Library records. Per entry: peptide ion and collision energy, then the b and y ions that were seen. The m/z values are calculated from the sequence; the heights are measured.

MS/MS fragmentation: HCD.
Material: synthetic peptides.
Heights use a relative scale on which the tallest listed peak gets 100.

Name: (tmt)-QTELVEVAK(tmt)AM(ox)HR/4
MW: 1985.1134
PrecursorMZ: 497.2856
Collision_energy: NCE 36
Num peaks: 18
175.119 40 y1
312.178 5 y2
353.209 1 y7+++
358.229 12 b1
396.224 1 y8+++
429.246 2 y9+++
444.258 8 y5++
459.276 22 b2
479.776 22 y6++
529.311 30 y7++
530.250 2 y4
588.319 100 b3
593.832 56 y8++
643.366 24 y9++
699.908 4 y10++
701.403 72 b4
800.472 11 b5
929.514 9 b6

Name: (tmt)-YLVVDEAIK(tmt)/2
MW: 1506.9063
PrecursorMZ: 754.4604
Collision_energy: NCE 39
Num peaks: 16
376.276 86 y1
393.234 100 b1
489.360 26 y2
506.318 80 b2
560.397 26 y3
605.386 53 b3
689.440 30 y4
704.454 17 b4
804.466 20 y5
819.481 32 b5
903.535 21 y6
948.524 16 b6
1002.603 12 y7
1019.561 15 b7
1115.687 9 y8
1132.645 6 b8

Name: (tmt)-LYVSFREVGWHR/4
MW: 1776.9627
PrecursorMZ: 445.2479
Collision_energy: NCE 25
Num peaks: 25
156.593 6 y2++
175.119 11 y1
249.632 3 y3++
278.143 4 y4++
312.178 19 y2
327.677 5 y5++
343.254 19 b1
362.858 1 y8+++
391.869 8 y9+++
392.198 5 y6++
424.891 2 y10+++
470.249 3 y7++
498.257 6 y3
506.318 60 b2
543.783 16 y8++
555.279 8 y4
562.819 17 b7++
587.299 100 y9++
605.386 10 b3
612.353 7 b8++
636.833 13 y10++
640.864 26 b9++
692.418 2 b4
718.365 3 y11++
733.903 5 b10++

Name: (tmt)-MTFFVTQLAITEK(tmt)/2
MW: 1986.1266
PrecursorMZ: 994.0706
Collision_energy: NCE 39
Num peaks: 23
361.211 67 b1
376.276 84 y1
462.258 66 b2
505.318 36 y2
606.366 84 y3
609.327 77 b3
719.450 43 y4
756.395 100 b4
790.487 53 y5
855.464 65 b5
903.571 30 y6
956.511 24 b6
1031.630 15 y7
1084.570 27 b7
1132.677 34 y8
1197.654 21 b8
1231.746 15 y9
1268.691 23 b9
1378.814 7 y10
1381.775 6 b10
1482.823 2 b11
1525.883 3 y11
1626.930 3 y12

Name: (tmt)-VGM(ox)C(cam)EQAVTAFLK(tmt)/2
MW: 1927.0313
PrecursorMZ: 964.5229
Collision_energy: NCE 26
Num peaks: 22
329.239 61 b1
376.276 100 y1
386.260 10 b2
489.360 46 y2
533.295 14 b3
636.428 58 y3
693.326 9 b4
707.465 33 y4
808.513 59 y5
822.369 25 b5
907.581 29 y6
950.427 17 b6
978.619 29 y7
1021.464 23 b7
1106.677 32 y8
1120.533 42 b8
1235.720 11 y9
1292.618 26 b10
1395.750 14 y10
1439.686 25 b11
1552.770 34 b12
1599.807 24 y12

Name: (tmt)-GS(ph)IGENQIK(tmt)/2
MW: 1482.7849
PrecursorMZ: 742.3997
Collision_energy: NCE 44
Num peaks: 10
287.192 61 b1
376.276 100 y1
454.190 6 b2
489.360 35 y2
617.418 12 y3
624.296 2 b4
731.461 15 y4
860.504 3 y5
917.525 13 y6
1030.609 3 y7

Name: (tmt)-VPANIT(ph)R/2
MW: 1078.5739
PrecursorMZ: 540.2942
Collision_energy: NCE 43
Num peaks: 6
175.119 37 y1
329.239 100 b1
426.291 3 b2
497.328 19 b3
611.371 36 b4
724.456 3 b5

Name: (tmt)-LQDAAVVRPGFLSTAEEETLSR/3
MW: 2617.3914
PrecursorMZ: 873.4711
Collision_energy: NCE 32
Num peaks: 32
175.119 37 y1
343.254 37 b1
471.313 16 b2
476.283 26 y4
541.830 53 b8++
586.340 79 b3
605.325 21 y5
657.377 16 b4
728.414 32 b5
734.368 21 y6
748.943 11 b12++
768.881 11 y14++
792.459 11 b13++
827.482 32 b6
842.983 11 b14++
878.501 16 b15++
896.465 11 y16++
926.551 16 b7
934.448 11 y8
943.023 26 b16++
981.518 16 y18++
1007.544 26 b17++
1017.037 100 y19++
1035.495 11 y9
1072.065 32 b18++
1074.550 16 y20++
1122.527 32 y10
1138.579 42 y21++
1179.131 5 b20++
1222.647 26 b21++
1235.611 11 y11
1536.754 37 y14

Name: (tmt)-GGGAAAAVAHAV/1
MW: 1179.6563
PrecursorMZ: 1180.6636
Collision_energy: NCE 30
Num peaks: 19
326.182 10 y3
344.213 1 b2
397.219 5 y4
401.235 2 b3
472.272 9 b4
496.288 3 y5
543.309 20 b5
567.325 4 y6
614.346 41 b6
638.362 4 y7
685.383 87 b7
709.399 3 y8
780.436 1 y9
784.451 100 b8
837.458 2 y10
855.489 97 b9
894.479 3 y11
992.547 57 b10
1063.585 32 b11

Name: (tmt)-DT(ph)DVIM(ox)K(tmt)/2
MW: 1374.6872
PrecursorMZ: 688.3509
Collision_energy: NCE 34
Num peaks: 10
345.197 100 b1
376.276 54 y1
523.311 24 y2
526.211 56 b2
636.395 26 y3
641.238 67 b3
735.464 23 y4
740.307 32 b4
850.491 36 y5
853.391 19 b5

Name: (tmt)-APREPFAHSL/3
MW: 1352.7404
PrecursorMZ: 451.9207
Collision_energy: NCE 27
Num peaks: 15
110.071 37 imm. H
132.102 8 y1
219.134 38 y2
277.684 4 b3++
301.207 3 b1
336.179 2 y6++
342.206 9 b4++
356.193 4 y3
427.230 1 y4
464.266 8 b6++
499.785 100 b7++
568.314 74 b8++
611.830 8 b9++
671.351 3 y6
998.562 3 b7

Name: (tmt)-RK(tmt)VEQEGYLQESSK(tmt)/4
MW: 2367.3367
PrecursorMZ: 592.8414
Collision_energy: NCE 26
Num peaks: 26
232.158 4 y2++
275.674 6 y3++
340.195 2 y4++
376.276 20 y1
404.224 6 y5++
410.252 1 b6+++
429.259 1 b7+++
460.766 1 y6++
463.308 41 y2
483.614 16 b8+++
486.324 1 b4++
521.308 37 b9+++
550.340 63 y3
563.994 92 b10+++
607.009 100 b11+++
614.874 2 b6++
636.019 30 b12+++
643.385 6 b7++
665.030 4 b13+++
679.382 48 y4
724.917 38 b8++
781.459 58 b9++
807.441 9 y5
845.488 35 b10++
910.009 15 b11++
953.525 1 b12++

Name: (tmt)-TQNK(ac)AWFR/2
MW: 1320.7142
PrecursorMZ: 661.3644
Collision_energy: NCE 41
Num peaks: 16
175.119 100 y1
322.187 16 y2
331.218 27 b1
372.216 33 b4++
459.276 16 b2
500.774 6 b6++
508.267 12 y3
573.319 31 b3
574.309 8 b7++
579.304 13 y4
743.425 53 b4
749.409 9 y5
814.462 56 b5
863.452 10 y6
991.511 8 y7
1000.541 5 b6

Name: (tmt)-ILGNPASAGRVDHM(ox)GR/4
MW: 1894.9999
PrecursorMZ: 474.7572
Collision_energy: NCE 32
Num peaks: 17
175.119 2 y1
232.140 2 y2
258.621 1 y4++
343.254 16 b1
367.845 1 y10+++
379.176 1 y3
423.875 19 y12+++
456.338 16 b2
472.230 8 y8++
507.749 12 y9++
513.360 35 b3
516.235 11 y4
551.265 88 y10++
586.783 37 y11++
627.403 100 b4
635.309 19 y12++
690.893 2 b12++